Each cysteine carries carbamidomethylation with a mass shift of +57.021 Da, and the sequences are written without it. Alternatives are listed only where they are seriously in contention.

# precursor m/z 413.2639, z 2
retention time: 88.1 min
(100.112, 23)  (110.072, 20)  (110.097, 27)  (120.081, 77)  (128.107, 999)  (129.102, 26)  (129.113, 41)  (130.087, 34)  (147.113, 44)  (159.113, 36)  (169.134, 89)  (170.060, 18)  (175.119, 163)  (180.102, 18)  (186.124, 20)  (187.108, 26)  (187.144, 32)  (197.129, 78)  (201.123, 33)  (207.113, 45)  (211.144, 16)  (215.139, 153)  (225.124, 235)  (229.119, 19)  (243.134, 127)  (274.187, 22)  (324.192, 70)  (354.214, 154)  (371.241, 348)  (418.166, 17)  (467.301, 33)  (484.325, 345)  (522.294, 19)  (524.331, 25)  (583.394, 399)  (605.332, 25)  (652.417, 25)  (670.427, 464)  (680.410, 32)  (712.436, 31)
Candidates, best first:
  (ac)-LSVLPVR, high
Modified residues: acetylation on the N-terminus
Molecular formula: C38H68N10O10
Explained intensity: 87%
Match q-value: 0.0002
Protein: Small ribosomal subunit protein uS5 (RpS2, Q5UAP3)
Species: Bombyx mori
Precursor neutral mass: 824.513 Da
Residues whose order the peaks leave open: none
Peak identities:
* 175.119 = y1
* 274.187 = y2
* 371.241 = y3
* 484.325 = y4
* 583.394 = y5
* 670.427 = y6
* 243.134 = b2
* 354.214 = y3-NH3
* 467.301 = y4-NH3
* 652.417 = y6-H2O
* 225.124 = b2-H2O
* 324.192 = b3-H2O
* 128.107 = a1
* 215.139 = a2
* 159.113 = internal SV-CO
* 169.134 = internal PV-CO
* 187.108 = internal SV
* 197.129 = internal PV
* 211.144 = internal LP
* 129.113 = immonium R

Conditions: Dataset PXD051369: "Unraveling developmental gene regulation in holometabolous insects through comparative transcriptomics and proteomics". The sample was obtained from Bombyx mori. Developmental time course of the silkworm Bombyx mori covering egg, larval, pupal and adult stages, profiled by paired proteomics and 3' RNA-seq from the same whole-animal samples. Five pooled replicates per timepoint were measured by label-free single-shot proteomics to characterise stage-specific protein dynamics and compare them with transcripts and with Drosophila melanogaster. The protease here was trypsin. Spectra were acquired by HCD fragmentation; the instrument was Orbitrap Exploris 480.